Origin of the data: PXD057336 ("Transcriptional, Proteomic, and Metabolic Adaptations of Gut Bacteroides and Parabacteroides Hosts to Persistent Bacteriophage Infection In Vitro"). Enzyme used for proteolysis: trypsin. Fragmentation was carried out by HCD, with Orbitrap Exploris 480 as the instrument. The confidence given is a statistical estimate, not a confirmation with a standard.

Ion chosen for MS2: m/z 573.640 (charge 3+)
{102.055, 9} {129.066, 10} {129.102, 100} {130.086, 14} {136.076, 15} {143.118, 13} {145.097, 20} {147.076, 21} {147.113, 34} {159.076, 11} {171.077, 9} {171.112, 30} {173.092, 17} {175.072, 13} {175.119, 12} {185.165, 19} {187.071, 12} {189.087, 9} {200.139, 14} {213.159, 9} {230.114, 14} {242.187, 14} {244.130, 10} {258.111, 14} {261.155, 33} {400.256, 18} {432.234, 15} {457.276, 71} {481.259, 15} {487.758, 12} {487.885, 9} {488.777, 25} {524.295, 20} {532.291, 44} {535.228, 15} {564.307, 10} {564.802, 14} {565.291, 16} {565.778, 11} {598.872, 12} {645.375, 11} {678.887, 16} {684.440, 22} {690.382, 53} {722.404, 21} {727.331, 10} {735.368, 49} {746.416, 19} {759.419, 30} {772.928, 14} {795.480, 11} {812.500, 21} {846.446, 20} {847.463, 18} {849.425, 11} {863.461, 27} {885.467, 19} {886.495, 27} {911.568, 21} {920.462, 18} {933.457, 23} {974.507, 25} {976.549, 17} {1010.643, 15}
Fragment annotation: y1 +K = 147.113; y4 +PGV = 400.256; y7 +GVK = 684.440; y8 +Q = 812.500; y9 +V = 911.568; y10 +V = 1010.643; y12^2 +SV = 598.872; y13^2 +C(+57.02) = 678.887; y14^2 +S = 722.404; y15^2 +T = 772.928; b2 +SS = 175.072; y1-H2O = 129.102; y1-NH3 = 130.086; y8-NH3 = 795.480; b3-H2O = 258.111; a2 = 147.076
Sequence: SSTSC(+57.02)SVVVQGVKPGVK (firm)
Modifications: carbamidomethylation on C5; Formula: C72H127N21O25S; Intensity explained: 28%; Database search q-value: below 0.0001; Neutral mass: 1717.898 Da
Apparently also in the isolation window: VALKYDPVNK/2 at m/z 573.83, with b2 = 171.112; y2 = 261.155; y4 = 457.276; b6 = 690.382; y6 = 735.368; y7 = 863.461; y8 = 976.549